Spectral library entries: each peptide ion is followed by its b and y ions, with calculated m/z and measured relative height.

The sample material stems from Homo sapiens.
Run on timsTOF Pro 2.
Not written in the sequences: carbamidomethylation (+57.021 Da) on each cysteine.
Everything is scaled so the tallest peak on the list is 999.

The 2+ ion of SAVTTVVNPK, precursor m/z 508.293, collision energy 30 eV
159.076;242(b2) 244.166;326(y2) 258.145;118(b3)
358.208;495(y3) 359.193;127(b4) 457.277;557(y4)
556.345;442(y5) 657.393;999(y6) 658.377;140(b7)
758.441;753(y7) 772.420;51(b8) 857.509;226(y8)
928.546;69(y9)

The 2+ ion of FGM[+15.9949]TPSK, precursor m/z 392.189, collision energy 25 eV
234.145;663(y2) 331.198;722(y3) 432.245;623(y4)
579.281;376(y5) 636.302;999(y6)

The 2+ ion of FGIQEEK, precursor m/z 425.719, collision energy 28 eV
318.181;189(b3) 405.198;999(y3) 533.257;226(y4)
575.282;434(b5) 646.341;811(y5) 703.362;754(y6)

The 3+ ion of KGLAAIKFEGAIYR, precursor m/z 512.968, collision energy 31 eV
441.282;648(b5) 451.266;851(y3) 492.269;999(y8++)
522.303;648(y4) 554.366;459(b6) 579.325;810(y5)
682.461;526(b7) 708.367;756(y6) 855.436;716(y7)
1167.652;446(y10)

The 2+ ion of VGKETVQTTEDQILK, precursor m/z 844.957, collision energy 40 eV
260.197;250(y2) 373.281;192(y3) 414.235;250(b4)
515.282;461(b5) 614.351;403(b6) 616.366;749(y5)
742.409;999(b7) 745.409;941(y6) 846.457;960(y7)
1075.563;538(y9) 1174.631;442(y10) 1188.574;230(b11)
1275.679;192(y11) 1316.633;864(b12)

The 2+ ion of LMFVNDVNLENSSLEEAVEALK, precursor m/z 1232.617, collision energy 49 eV
491.269;524(b4) 559.345;524(y5) 888.467;325(y8)
1289.658;849(y12) 1418.701;849(y13) 1463.683;999(b13)

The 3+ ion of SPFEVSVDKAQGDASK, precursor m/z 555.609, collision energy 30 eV
234.145;147(y2) 303.148;317(y6++) 305.182;464(y3)
332.160;511(b3) 402.714;421(y8++) 420.209;189(y4)
460.228;724(y9++) 461.203;478(b4) 477.230;312(y5)
509.762;521(y10++) 553.278;999(y11++) 560.271;137(b5)
602.812;587(y12++) 605.289;521(y6) 647.304;123(b6)
667.333;966(y13++) 676.326;904(y7) 680.823;398(b13++)
740.868;554(y14++) 746.372;128(b7) 804.421;341(y8)
919.448;360(y9) 1018.516;147(y10) 1060.531;118(b10)
1105.548;251(y11) 1188.589;109(b11) 1204.617;213(y12)

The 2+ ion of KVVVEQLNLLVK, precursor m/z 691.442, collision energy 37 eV
228.171;513(b2) 327.239;547(b3) 359.265;999(y3)
426.307;730(b4) 472.349;200(y4) 555.350;539(b5)
586.392;321(y5) 683.409;565(b6) 699.476;443(y6)
796.493;408(b7) 827.535;182(y7) 910.536;513(b8)
956.578;643(y8) 1023.620;799(b9) 1055.646;625(y9)
1136.704;460(b10) 1154.714;495(y10) 1253.783;513(y11)

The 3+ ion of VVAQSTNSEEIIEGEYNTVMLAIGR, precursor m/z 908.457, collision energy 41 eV
199.144;94(b2) 232.140;154(y2) 270.181;98(b3)
330.697;127(y6++) 345.224;402(y3) 380.231;248(y7++)
398.240;340(b4) 416.262;640(y4) 485.272;127(b5)
487.776;115(y9++) 529.346;691(y5) 569.308;101(y10++)
586.320;105(b6) 633.829;51(y11++) 660.386;999(y6)
700.362;135(b7) 726.861;86(y13++) 759.455;519(y7)
783.403;86(y14++) 787.394;187(b8) 860.502;505(y8)
916.437;174(b9) 974.545;312(y9) 1012.504;20(y18++)
1045.480;474(b10) 1137.609;359(y10) 1158.564;464(b11)
1163.565;213(y21++) 1227.594;45(y22++) 1263.113;100(y23++)
1266.651;105(y11) 1271.648;248(b12) 1323.673;170(y12)
1400.690;27(b13) 1452.715;162(y13) 1457.712;20(b14)
1565.799;21(y14) 1586.754;23(b15)

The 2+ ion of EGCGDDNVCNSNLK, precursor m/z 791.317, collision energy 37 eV
347.102;999(b3) 374.240;116(y3) 461.272;256(y4)
575.315;639(y5) 634.177;244(b6) 735.345;383(y6)
748.220;290(b7) 834.414;709(y7) 847.289;116(b8)
948.457;128(y8) 1063.484;441(y9) 1178.511;372(y10)
1235.532;790(y11) 1322.437;581(b12)